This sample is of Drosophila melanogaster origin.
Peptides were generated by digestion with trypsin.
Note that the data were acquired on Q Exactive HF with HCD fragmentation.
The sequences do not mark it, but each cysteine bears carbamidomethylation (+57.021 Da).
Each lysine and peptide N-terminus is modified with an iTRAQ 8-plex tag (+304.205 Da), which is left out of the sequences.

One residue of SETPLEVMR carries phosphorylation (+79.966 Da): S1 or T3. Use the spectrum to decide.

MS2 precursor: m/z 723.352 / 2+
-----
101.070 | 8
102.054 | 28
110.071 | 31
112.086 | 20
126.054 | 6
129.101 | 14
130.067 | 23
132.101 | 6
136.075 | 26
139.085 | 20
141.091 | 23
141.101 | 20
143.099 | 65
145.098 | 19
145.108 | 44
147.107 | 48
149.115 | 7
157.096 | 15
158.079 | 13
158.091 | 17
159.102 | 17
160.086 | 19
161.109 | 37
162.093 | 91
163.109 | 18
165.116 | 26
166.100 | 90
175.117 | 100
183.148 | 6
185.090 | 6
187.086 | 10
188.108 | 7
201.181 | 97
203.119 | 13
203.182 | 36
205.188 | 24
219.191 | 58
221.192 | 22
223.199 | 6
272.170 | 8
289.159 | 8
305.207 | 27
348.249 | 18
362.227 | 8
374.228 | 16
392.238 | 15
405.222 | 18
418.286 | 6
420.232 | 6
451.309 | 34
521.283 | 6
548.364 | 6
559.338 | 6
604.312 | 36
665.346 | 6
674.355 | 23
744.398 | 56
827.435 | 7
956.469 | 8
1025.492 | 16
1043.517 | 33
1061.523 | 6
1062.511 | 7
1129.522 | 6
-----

T3, not S1, is consistent with b1 at 392.238 and b2 at 521.283. The site is T3, that is, SET(+79.97)PLEVMR.

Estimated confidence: 0.99
Peak labels:
175.12 y1
744.40 y6
604.31 b3-H3PO4
102.05 Imm-E
305.21 whole tag
674.36 precursor-H3PO4^2
112.09 Imm-R-NH3
405.22 y3
158.09 y1-NH3
392.24 b1
956.47 y8-H3PO4
827.44 y7-H3PO4
521.28 b2